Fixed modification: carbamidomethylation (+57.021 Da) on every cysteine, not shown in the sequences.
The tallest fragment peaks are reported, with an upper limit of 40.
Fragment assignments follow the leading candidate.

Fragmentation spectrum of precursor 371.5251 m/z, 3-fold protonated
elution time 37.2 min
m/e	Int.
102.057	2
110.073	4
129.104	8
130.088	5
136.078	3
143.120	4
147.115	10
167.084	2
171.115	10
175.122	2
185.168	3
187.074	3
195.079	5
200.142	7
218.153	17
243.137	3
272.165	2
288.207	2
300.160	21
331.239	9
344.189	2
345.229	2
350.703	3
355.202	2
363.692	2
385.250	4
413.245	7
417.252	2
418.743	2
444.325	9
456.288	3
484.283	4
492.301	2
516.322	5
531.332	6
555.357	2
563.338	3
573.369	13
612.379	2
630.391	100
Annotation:
- 102.06: a1
- 110.07: imm. H
- 130.09: y1-NH3
- 136.08: imm. Y
- 147.12: y1
- 418.74: y6^2+
Sequence: EM(+15.99)LYHYLK
ID confidence: fairly high, 90%
Modifications: oxidation on M2 | Monoisotopic mass: 1111.5372 Da | Share of listed intensity explained: 9% | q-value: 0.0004 | Protein: DNA gyrase subunit A (gyrA, A0A2X0Q2P5) | Location: 349-356 | Neutral mass: 1111.553 Da

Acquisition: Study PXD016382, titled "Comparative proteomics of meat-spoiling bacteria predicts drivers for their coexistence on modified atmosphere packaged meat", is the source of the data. Sample conditions: material: bacterial cells; medium: meat simulation medium; time: exponential growth phase. Peptides were generated by digestion with trypsin. Note that the data were acquired on Q Exactive HF-X with HCD fragmentation.